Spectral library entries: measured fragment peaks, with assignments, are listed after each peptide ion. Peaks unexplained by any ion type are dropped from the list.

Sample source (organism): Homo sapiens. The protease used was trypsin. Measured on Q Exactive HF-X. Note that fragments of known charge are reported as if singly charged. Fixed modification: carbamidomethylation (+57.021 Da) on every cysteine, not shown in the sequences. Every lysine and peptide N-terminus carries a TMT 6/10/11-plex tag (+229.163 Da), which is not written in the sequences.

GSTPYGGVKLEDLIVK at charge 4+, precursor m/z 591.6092
102.055	5 <imm E>
136.076	22 <imm Y>
230.171	62 <tag ion>
358.162	6 <internal LED>
374.225	9 <b2+>
376.277	78 <y1+>
447.278	10 <a3+>
457.262	14 <b3-H2O+>
475.273	67 <b3+>
475.346	100 <y2+>
514.357	5 <internal GVK>
544.331	7 <a4+>
554.315	5 <b4-H2O+>
571.379	13 <internal GGVK>
572.326	9 <b4+>
588.430	20 <y3+>
701.514	5 <y4+>
707.395	6 <a5+>
715.421	13 <internal KLED>
735.391	9 <b5+>
792.411	9 <b6+>
816.542	4 <y5+>
821.438	4 <a7+>
849.433	19 <b7+>
1277.766	7 <a9+>
1305.760	37 <b9+>
1415.931	5 <y8+>
1418.847	6 <b10+>
1547.888	7 <b11+>
1629.043	7 <y11+>
1662.916	99 <b12+>
1774.104	8 <y12-H2O+>
1775.999	9 <b13+>
Posterior probability: 0.99